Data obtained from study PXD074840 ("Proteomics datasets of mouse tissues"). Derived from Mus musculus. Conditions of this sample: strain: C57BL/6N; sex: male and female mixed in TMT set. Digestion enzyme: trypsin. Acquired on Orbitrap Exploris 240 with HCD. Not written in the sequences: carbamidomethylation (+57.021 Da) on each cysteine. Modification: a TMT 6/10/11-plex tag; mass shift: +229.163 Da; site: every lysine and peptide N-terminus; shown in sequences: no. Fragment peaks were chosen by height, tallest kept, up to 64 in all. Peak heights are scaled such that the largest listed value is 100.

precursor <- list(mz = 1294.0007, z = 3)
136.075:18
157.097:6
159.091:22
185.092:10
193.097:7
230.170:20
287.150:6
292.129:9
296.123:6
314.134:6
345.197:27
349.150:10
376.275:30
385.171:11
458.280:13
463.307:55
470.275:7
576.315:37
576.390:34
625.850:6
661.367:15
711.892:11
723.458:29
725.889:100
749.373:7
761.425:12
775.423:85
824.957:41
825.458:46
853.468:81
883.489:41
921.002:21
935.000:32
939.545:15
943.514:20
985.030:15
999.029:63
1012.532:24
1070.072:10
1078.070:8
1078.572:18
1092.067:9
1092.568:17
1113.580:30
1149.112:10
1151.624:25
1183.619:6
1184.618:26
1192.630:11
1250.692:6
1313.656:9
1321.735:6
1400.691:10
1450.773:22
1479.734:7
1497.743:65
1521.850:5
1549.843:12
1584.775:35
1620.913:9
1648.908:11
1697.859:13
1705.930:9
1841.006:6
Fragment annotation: 376.275 -> y1 +K, 463.307 -> y2 +S, 576.390 -> y3 +L, 723.458 -> y4 +F, 883.489 -> y5 +C, 1012.532 -> y6 +E, 1113.580 -> y7 +T, 1184.618 -> y8 +A, 1313.656 -> y9 +E, 1400.691 -> y10 +S, 1497.743 -> y11 +P, 749.373 -> y11^2, 1584.775 -> y12 +S, 1697.859 -> y13 +L, 345.197 -> b1 +D, 458.280 -> b2 +I, 939.545 -> b6, 470.275 -> b6^2, 1151.624 -> b8 +PD, 576.315 -> b8^2, 1250.692 -> b9 +V, 625.850 -> b9^2, 1321.735 -> b10 +A, 661.367 -> b10^2, 1450.773 -> b11 +E, 725.889 -> b11^2, 1549.843 -> b12 +V, 775.423 -> b12^2, 1648.908 -> b13 +V, 824.957 -> b13^2, 1705.930 -> b14 +G, 853.468 -> b14^2, 935.000 -> b15^2 +Y, 999.029 -> b16^2 +Q, 1092.067 -> b17^2 +W, 1479.734 -> y11-H2O, 1183.619 -> b19-NH3^2, 1521.850 -> a12, 1620.913 -> a13, 157.097 -> internal VG, 185.092 -> internal SP, 292.129 -> internal YQ, 296.123 -> internal PSE-H2O, 314.134 -> internal PSE, 349.150 -> internal GYQ, 385.171 -> internal PSEA, 136.075 -> imm Y, 159.091 -> imm W, 230.170 -> whole tag, 825.458 -> b13^2 M+1, 1092.568 -> b17^2 M+1
Rank 1: DIPRVEPDVAEVVGYQWLSPSEATECFLSK
Confidence: 0.99
PTMs: only the fixed ones
Formula: C169[13C]8H273N39[15N]2O54S
Monoisotopic mass: 3878.9806 Da
Matched intensity: 89%
Cleavages seen: 25 of 29
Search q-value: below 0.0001
Source protein: Acyl-coenzyme A diphosphatase NUDT19 (Nudt19, P11930)
Observed mass: 3878.980 Da
Order not shown by the fragments: P3-E6, P7-D8